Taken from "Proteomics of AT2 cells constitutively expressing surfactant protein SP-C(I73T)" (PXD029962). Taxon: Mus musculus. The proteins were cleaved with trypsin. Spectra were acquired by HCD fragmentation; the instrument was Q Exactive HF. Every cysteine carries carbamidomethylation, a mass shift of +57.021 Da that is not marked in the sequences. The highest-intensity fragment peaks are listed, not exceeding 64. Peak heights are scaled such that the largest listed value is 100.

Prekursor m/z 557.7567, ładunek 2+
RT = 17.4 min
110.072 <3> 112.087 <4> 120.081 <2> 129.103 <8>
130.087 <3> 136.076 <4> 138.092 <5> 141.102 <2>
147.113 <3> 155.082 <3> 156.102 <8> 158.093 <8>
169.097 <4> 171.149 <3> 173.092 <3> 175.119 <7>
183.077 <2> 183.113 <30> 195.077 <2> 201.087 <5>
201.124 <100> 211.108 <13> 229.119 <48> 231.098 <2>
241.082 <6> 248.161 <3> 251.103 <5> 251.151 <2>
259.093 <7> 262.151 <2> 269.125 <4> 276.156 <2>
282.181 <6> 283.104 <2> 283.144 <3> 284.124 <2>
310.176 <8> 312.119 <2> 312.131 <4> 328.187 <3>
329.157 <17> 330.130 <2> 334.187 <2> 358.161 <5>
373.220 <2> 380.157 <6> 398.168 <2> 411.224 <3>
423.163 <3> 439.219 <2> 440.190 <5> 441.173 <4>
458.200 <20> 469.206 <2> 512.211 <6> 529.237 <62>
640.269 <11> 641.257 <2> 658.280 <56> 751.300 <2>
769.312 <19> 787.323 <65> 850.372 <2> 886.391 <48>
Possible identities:
- EVVEEAEN[Ammonia-loss]GR: moderate, 75%
Fragment assignments: immonium R-NH3 112.087, y1-NH3 158.093, int. EA-CO 173.092, y1 175.119, int. EA-H2O 183.077, int. EA 201.087, a2 201.124, b2-H2O 211.108, b2 229.119, int. EE-CO 231.098, int. EE-H2O 241.082, int. EE 259.093, b3-H2O 310.176, int. EEA-H2O 312.119, y3-NH3 312.131, b3 328.187, y3 329.157, int. EEA 330.130, int. VEE 358.161, b4-H2O 439.219, y4-H2O 440.190, y4-NH3 441.173, y4 458.200, y5-NH3 512.211, y5 529.237, y6-H2O 640.269, y6-NH3 641.257, y6 658.280, y7-H2O 769.312, y7 787.323, y8 886.391